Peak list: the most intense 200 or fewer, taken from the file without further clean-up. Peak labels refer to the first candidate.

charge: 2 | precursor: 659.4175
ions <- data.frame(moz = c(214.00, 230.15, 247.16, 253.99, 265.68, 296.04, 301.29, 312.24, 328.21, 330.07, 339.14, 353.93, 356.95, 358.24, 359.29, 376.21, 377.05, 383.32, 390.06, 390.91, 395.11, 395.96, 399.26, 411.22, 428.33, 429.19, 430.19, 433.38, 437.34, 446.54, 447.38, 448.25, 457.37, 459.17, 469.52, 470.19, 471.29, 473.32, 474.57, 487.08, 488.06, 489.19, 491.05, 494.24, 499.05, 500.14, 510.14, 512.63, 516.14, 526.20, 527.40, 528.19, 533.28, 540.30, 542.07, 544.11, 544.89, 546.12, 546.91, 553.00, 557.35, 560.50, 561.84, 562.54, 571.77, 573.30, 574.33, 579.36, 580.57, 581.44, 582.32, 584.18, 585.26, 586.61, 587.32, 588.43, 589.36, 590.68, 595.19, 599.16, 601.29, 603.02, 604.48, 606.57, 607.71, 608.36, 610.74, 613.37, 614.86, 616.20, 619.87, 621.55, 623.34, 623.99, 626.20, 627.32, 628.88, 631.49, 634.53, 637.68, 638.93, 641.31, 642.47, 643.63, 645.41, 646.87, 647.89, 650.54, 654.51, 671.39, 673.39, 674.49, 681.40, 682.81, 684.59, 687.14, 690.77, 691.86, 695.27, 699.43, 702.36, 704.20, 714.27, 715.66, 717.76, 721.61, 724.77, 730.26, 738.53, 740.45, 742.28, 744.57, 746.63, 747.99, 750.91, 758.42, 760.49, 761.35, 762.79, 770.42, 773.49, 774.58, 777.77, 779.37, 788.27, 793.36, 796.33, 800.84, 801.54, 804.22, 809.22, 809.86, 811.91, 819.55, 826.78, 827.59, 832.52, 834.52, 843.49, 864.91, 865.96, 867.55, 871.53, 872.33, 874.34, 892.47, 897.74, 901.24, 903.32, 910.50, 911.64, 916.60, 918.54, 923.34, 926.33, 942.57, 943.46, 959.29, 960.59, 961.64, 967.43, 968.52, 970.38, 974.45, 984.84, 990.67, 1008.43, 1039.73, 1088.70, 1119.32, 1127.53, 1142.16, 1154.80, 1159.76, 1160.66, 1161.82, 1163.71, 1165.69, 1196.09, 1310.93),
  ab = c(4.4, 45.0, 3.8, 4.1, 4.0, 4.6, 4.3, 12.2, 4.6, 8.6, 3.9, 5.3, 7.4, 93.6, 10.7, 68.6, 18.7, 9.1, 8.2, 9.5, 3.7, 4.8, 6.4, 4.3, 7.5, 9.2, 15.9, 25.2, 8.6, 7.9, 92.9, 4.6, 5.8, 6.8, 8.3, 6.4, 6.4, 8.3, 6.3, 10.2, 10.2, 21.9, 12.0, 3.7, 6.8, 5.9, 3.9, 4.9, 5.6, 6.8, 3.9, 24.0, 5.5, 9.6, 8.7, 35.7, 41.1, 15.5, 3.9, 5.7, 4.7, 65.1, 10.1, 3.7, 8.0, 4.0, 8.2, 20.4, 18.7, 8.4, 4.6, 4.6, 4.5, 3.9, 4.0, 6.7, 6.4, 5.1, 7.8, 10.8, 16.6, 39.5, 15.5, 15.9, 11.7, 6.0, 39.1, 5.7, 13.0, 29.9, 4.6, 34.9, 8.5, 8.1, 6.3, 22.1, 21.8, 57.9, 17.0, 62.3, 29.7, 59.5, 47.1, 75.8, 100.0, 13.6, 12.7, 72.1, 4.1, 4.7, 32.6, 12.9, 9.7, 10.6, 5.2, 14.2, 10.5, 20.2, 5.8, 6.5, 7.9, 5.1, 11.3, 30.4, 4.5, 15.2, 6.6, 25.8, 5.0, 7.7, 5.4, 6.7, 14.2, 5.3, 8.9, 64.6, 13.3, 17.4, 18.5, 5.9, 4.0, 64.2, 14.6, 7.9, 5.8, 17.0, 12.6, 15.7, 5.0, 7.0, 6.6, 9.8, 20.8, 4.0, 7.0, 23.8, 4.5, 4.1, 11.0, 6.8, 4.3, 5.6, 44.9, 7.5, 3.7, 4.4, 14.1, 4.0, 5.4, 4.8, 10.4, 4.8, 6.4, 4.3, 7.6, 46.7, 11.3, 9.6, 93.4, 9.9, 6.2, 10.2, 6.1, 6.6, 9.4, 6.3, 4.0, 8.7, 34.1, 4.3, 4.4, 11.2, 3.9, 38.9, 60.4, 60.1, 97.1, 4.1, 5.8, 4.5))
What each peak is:
  376.21 y1 +K(+229.16)
  447.38 y2 +A
  560.50 y3 +I
  673.39 y4 +L
  774.58 y5 +T
  960.59 y6 +W
  358.24 b1 +(+229.16)-Q
  645.41 b3 +WT
  758.42 b4 +L
  871.53 b5 +I
  942.57 b6 +A
  627.32 b3-18
  740.45 b4-18
  650.54 parent-18^2+
  377.05 y1 isotope
  448.25 y2 isotope
  674.49 y4 isotope
  872.33 b5 isotope
  943.46 b6 isotope
  961.64 y6 isotope
Peptide call: (+229.16)-QWTLIAK(+229.16) - firm, 98%
Error: -1.3 ppm
Backbone bonds with an ion: 6 of 6
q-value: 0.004
Protein match: Myb-related protein B (MYBL2, P10244)
Protein positions: 105-111
Stretches of unproven order: none

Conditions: Derived from Homo sapiens. Recorded for this sample: fraction: 5. Enzyme: trypsin. Instrument and fragmentation method: Orbitrap Fusion Lumos, CID. The fragment scans are low resolution (about ±0.5 m/z).